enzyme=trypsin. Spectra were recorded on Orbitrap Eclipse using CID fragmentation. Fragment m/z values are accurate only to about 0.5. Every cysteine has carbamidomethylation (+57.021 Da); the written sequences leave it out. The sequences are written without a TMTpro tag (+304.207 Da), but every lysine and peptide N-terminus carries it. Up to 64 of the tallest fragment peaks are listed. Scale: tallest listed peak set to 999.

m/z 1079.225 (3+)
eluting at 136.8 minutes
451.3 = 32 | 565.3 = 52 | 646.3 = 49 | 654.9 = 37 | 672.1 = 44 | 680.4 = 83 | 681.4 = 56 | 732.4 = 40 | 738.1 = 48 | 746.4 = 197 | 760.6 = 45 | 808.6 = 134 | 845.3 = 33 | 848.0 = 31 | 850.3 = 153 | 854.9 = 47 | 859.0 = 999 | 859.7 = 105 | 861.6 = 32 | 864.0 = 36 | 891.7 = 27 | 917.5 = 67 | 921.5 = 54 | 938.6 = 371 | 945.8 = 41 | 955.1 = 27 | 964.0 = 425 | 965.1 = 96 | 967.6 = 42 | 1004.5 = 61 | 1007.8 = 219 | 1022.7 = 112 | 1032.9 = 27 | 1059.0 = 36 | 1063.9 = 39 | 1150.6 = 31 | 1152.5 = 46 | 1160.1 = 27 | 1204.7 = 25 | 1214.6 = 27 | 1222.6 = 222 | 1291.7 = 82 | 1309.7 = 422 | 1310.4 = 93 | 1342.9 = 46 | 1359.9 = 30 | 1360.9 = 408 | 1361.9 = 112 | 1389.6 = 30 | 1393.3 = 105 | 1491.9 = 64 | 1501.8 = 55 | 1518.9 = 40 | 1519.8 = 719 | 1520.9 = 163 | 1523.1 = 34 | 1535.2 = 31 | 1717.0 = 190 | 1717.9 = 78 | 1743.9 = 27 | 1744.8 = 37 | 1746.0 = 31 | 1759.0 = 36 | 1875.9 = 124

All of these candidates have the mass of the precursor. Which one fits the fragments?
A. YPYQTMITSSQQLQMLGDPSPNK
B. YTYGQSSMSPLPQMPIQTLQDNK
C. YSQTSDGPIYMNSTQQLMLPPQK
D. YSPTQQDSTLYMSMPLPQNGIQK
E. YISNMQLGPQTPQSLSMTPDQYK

Which one? B, YTYGQSSMSPLPQMPIQTLQDNK. Per candidate, the matched b and y ions number 4 for A, 23 for B, 2 for C, 2 for D and 3 for E.

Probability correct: 0.99
Annotated peaks: y1 at 451.3, y2 at 565.3, y3 at 680.4, b3 at 732.4, y10++ at 746.4, b11++ at 760.6, y4 at 808.6, y12-H2O++ at 850.3, y12++ at 859.0, b13-H2O++ at 864.0, b5 at 917.5, y5 at 921.5, b14++ at 938.6, y14-H2O++ at 955.1, y14++ at 964.0, b6 at 1004.5, y15++ at 1007.8, y6 at 1022.7, y7 at 1150.6, b8-H2O at 1204.7, b19++ at 1214.6, b8 at 1222.6, b9-H2O at 1291.7, b9 at 1309.7, y9-H2O at 1342.9, y9 at 1360.9, y9 M+1 at 1361.9, b10-NH3 at 1389.6, b22++ at 1393.3, y10 at 1491.9, b11-H2O at 1501.8, b11 at 1519.8, b11 M+1 at 1520.9, y12 at 1717.0, y12 M+1 at 1717.9, b14 at 1875.9